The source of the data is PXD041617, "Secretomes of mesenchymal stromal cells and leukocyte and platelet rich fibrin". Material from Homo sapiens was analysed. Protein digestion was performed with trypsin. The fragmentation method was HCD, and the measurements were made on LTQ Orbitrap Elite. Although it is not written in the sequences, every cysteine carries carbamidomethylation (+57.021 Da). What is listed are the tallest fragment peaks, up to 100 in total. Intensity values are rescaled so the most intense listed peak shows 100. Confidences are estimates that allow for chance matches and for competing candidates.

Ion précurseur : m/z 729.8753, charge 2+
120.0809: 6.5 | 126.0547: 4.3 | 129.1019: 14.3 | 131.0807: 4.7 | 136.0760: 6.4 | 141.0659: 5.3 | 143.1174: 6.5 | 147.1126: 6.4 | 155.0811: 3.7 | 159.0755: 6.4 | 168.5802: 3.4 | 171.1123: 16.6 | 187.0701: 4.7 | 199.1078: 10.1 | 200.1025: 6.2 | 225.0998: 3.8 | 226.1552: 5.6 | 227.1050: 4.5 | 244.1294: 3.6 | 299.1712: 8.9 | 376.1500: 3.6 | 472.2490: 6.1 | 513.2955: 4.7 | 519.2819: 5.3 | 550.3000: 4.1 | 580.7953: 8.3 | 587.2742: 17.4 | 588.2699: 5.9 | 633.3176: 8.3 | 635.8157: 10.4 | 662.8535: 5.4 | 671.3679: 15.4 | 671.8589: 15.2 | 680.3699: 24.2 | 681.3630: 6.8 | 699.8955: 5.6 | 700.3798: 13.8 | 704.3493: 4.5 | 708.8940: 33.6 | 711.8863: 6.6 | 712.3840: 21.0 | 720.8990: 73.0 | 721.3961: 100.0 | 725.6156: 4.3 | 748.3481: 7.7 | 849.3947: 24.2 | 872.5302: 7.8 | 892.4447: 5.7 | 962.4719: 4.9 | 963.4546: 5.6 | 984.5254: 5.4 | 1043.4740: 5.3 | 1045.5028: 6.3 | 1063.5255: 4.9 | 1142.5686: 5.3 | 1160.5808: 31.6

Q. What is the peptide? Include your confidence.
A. VAQPTITDNKDGTV
Probability correct: 99%
Competing matches: -

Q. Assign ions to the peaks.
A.
mz,ion
143.1174,a2
171.1123,b2
299.1712,b3
519.2819,y5
580.7953,y11^2+
633.3176,y6
635.8157,y12-H2O^2+
748.3481,y7
849.3947,y8
962.4719,y9
1045.5028,y10-H2O
1063.5255,y10
1142.5686,y11-H2O
1160.5808,y11

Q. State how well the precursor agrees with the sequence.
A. The theoretical value, m/z 729.8754, yields a relative error of -0.1 ppm.